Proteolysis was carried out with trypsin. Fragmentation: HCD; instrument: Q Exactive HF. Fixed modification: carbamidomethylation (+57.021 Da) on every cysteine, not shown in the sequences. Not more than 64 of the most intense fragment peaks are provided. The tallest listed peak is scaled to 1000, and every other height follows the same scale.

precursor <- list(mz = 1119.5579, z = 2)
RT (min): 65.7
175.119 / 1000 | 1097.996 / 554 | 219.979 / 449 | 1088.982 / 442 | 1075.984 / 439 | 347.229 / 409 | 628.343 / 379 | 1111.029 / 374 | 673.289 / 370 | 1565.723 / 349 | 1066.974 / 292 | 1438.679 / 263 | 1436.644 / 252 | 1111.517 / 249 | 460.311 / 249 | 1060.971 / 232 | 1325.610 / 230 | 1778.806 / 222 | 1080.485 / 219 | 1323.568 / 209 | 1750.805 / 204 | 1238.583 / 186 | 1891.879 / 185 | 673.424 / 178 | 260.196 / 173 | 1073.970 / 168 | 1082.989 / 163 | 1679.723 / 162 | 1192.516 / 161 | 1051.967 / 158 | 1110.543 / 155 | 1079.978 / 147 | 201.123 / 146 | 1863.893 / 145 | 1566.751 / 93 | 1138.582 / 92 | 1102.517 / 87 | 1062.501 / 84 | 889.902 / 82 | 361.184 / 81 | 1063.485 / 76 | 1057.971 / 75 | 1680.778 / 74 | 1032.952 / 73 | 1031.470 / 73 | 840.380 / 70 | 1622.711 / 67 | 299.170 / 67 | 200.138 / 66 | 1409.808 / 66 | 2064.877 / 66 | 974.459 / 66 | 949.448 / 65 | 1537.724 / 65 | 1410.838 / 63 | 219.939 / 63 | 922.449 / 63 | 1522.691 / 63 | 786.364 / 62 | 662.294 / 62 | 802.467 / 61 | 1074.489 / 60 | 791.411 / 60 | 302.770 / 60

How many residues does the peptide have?
20 residues in total.

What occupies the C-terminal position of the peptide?
Lysine, i.e. K.

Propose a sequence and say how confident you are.
TREGNDLYNEMIEGGVISLK (almost certain, 99%)

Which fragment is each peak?
y2 at 260.20, y3 at 347.23, y4 at 460.31, y7 at 673.42, y8 at 802.47, b6 at 673.29, b7 at 786.36, b8 at 949.45, b9 at 1063.49, b10 at 1192.52, b11 at 1323.57, b11^2 at 662.29, b12 at 1436.64, b14 at 1622.71, b15 at 1679.72, b15^2 at 840.38, b16 at 1778.81, b16^2 at 889.90, b17 at 1891.88, a16 at 1750.81, a17 at 1863.89, parent-H2O^2 at 1110.54, parent-NH3^2 at 1111.03